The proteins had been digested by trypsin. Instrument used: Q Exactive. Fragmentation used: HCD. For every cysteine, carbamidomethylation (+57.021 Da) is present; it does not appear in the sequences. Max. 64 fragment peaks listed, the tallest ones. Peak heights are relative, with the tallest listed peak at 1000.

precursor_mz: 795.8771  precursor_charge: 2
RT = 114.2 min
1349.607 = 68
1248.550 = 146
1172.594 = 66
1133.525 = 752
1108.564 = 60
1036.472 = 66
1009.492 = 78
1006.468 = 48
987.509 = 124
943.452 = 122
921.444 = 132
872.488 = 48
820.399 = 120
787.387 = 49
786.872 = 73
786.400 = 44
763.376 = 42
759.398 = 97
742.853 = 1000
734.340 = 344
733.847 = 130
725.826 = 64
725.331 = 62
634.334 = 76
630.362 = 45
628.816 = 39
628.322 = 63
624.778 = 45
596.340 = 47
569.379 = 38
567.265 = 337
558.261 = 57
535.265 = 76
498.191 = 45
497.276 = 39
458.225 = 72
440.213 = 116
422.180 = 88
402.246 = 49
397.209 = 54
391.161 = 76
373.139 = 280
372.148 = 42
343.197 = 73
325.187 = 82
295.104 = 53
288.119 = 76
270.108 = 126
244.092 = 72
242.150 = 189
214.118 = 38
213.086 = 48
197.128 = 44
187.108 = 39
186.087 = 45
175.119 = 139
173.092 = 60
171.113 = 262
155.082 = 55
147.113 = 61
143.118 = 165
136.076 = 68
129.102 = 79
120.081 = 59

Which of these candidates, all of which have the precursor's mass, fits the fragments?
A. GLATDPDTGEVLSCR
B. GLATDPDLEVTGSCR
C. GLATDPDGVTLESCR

Answer: A

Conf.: almost certain, 99%
Ions assigned: 143.118 (a2+); 155.082 (AT-H2O internal); 171.113 (b2+); 173.092 (AT internal); 175.119 (y1+); 213.086 (DP internal); 242.150 (b3+); 270.108 (ATD-H2O internal); 288.119 (ATD internal); 325.187 (b4-H2O+); 343.197 (b4+); 422.180 (y3+); 440.213 (b5-H2O+); 458.225 (b5+); 535.265 (y4+); 558.261 (y10-H2O++); 567.265 (y10++); 624.778 (y11++); 634.334 (y5+); 763.376 (y6+); 786.872 (precursor-H2O++); 820.399 (y7+); 921.444 (y8+); 1036.472 (y9+); 1133.525 (y10+); 1248.550 (y11+); 1349.607 (y12+)